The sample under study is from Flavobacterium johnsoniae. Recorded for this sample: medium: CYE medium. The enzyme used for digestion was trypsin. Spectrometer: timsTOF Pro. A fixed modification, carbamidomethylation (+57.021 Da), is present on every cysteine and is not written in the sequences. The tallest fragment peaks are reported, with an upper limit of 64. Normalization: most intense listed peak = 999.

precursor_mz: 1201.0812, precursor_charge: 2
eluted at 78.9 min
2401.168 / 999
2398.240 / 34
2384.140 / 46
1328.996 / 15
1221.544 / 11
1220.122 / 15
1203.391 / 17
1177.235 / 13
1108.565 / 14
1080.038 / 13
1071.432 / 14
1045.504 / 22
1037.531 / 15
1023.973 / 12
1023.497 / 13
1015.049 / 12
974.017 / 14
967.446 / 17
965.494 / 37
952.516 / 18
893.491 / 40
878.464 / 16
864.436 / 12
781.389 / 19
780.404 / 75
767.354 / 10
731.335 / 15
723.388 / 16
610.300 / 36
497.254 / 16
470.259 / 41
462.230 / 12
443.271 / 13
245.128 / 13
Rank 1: LELNPFYSSDENVLGLNSSFR
How sure: probable
Modified residues: none | Chemical formula: C107H161N27O36 | Mass error: -5.0 ppm | Bonds covered: 7 of 20 | Protein match: Uncharacterized protein (SAMN05444388_11161, A0A1M5TBR5) | Protein positions: 915-935 | Protein's organism: Flavobacterium johnsoniae | Neutral mass: 2400.148 Da
Fragment assignments:
2401.168 / 999 ?
2398.240 / 34 ?
2384.140 / 46 ?
1328.996 / 15 ?
1221.544 / 11 ?
1220.122 / 15 ?
1203.391 / 17 ?
1177.235 / 13 ?
1108.565 / 14 ?
1080.038 / 13 y19²⁺
1071.432 / 14 ?
1045.504 / 22 ?
1037.531 / 15 ?
1023.973 / 12 ?
1023.497 / 13 y18²⁺
1015.049 / 12 ?
974.017 / 14 ?
967.446 / 17 ?
965.494 / 37 ?
952.516 / 18 ?
893.491 / 40 y8
878.464 / 16 ?
864.436 / 12 ?
781.389 / 19 ?
780.404 / 75 y7
767.354 / 10 ?
731.335 / 15 ?
723.388 / 16 y6
610.300 / 36 y5
497.254 / 16 ?
470.259 / 41 b4
462.230 / 12 ?
443.271 / 13 ?
245.128 / 13 ?